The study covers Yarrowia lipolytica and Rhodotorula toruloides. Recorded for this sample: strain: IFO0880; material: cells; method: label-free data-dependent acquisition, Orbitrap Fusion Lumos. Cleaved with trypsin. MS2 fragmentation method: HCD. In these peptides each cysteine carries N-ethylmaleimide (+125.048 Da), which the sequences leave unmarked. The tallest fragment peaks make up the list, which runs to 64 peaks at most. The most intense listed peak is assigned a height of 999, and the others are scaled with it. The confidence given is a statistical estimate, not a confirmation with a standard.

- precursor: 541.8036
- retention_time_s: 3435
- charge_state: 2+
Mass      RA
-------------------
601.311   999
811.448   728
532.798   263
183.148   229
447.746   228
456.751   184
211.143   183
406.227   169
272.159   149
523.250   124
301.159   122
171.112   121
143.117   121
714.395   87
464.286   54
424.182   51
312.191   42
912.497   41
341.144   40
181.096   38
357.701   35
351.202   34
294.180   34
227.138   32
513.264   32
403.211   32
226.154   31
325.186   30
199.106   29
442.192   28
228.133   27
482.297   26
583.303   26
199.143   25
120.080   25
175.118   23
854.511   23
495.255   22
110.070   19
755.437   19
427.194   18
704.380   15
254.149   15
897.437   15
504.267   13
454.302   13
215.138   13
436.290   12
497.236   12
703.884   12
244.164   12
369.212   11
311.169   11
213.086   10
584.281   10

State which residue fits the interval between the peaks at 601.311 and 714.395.
Difference 113.084, in line with leucine or isoleucine (L/I) (residue mass 113.084).

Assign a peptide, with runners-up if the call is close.
- GLTPIPTPMR, probability 99%

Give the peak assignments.
143.117 a2+, 171.112 b2+, 175.118 y1+, 181.096 int(TP-H2O), 183.148 int(PI-CO), 199.106 int(TP), 211.143 int(PI), 215.138 int(LT), 244.164 a3+, 254.149 b3-H2O+, 272.159 b3+, 294.180 int(LTP-H2O), 301.159 y5++, 312.191 int(LTP), 351.202 b4-H2O+, 357.701 y6++, 369.212 b4+, 403.211 y3+, 406.227 y7++, 447.746 y8-H2O++, 454.302 a5+, 456.751 y8++, 464.286 b5-H2O+, 482.297 b5+, 532.798 parent-H2O++, 583.303 y5-H2O+, 584.281 y5-NH3+, 601.311 y5+, 714.395 y6+, 811.448 y7+, 912.497 y8+

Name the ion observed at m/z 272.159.
m/z 272.159, ion b3+, the first 3 residues (GLT), charge 1+.

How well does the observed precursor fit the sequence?
Computed m/z 541.8050, giving -2.5 ppm error.

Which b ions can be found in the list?
b2, b3, b4 and b5.